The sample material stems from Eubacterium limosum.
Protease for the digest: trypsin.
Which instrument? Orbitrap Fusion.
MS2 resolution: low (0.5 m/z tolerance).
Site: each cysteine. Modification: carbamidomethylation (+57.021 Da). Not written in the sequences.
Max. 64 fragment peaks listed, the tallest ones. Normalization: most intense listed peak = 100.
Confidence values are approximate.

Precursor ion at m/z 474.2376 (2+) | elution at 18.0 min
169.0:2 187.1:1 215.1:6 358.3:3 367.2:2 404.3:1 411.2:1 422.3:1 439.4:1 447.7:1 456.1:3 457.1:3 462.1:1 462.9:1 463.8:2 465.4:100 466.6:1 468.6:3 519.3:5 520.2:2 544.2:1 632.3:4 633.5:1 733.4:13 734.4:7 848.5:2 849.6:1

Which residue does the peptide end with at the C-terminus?
K, lysine.

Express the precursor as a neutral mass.
Subtract 1.00728 from the m/z and multiply the result by 2: 946.461 Da.

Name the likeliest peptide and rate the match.
VDTLDAGEK
Match confidence: firm, 99%

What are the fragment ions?
519.3 -> y5; 632.3 -> y6 +L; 733.4 -> y7 +T; 367.2 -> y7²⁺; 215.1 -> b2 +VD; 358.3 -> y7-H2O²⁺; 465.4 -> prec-H2O²⁺; 520.2 -> y5 isotope; 633.5 -> y6 isotope; 734.4 -> y7 isotope